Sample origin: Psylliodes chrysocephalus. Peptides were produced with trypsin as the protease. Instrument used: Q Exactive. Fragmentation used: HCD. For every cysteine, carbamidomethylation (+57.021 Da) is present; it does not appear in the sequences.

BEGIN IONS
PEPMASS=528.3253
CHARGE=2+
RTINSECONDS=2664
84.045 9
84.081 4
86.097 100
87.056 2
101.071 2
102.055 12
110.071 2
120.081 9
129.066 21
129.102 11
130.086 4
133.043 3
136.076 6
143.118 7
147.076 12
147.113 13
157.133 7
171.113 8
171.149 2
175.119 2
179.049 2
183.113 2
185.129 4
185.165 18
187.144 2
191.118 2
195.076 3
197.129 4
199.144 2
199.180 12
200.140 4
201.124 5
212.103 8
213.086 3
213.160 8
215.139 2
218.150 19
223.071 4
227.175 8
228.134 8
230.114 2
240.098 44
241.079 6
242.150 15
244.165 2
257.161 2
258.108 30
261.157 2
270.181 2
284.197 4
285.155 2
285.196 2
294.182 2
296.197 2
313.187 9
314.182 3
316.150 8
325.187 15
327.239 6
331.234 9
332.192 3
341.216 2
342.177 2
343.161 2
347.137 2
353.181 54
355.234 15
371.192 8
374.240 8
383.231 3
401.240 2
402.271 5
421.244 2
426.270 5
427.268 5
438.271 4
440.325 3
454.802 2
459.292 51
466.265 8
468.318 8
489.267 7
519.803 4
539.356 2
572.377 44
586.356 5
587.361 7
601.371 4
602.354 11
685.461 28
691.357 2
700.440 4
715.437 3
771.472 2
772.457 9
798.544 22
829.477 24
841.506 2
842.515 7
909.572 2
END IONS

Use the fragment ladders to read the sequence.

The precursor sits at m/z 528.3253 with charge 2+, so the neutral mass is 1054.636 Da.

Reading the y ions from the C-terminus, with water plus a proton (19.018) as the start:
y1 147.113: +128.095 = K
y2 218.150: +71.037 = A
y3 331.234: +113.084 = L/I
y4 402.271: +71.037 = A
y5 459.292: +57.021 = G
y6 572.377: +113.085 = L/I
y7 685.461: +113.084 = L/I
y8 798.544: +113.083 = L/I
Spacing between the final y ion and MH+: 257.10 = perhaps A + W, or C(+57.02) + P, or E + Q (order unknown)

b series read N-terminus first; origin at a proton (1.007):
b2 258.108: +257.101 = perhaps A + W, or C(+57.02) + P, or E + Q (order unknown)
b3 371.192: +113.084 = L/I

Partial sequence: [257.101]LLLGALAK. Read L as L or I.

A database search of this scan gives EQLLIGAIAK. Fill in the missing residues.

Gap 257.101 -> EQ (257.101)
The peptide's calculated mass is 1054.639 Da.

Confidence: near certain
Peak annotations:
84.045: Imm-E-H2O
84.081: Imm-K-NH3
86.097: Imm-L/I
101.071: Imm-Q
102.055: a(1)+
129.066: int(GA)
129.102: y(1)-H2O+
130.086: y(1)-NH3+
143.118: int(IG-CO)
147.113: y(1)+
157.133: int(AI-CO)
171.113: int(IG)
185.129: int(AI)
199.180: int(LL-CO)
200.140: y(2)-H2O+
201.124: y(2)-NH3+
218.150: y(2)+
227.175: int(LL)
230.114: a(2)+
240.098: b(2)-H2O+
241.079: b(2)-NH3+
242.150: int(QL)
258.108: b(2)+
313.187: int(GAIA)
331.234: y(3)+
353.181: b(3)-H2O+
371.192: b(3)+
402.271: y(4)+
459.292: y(5)+
466.265: b(4)-H2O+
572.377: y(6)+
685.461: y(7)+
798.544: y(8)+
909.572: y(9)-NH3+
Looks chimeric with: LVAAIPTLAGK, 2+, precursor 527.34. Ions: b(2)+ 213.160, b(3)+ 284.197, b(4)+ 355.234, b(5)+ 468.318, y(6)+ 586.356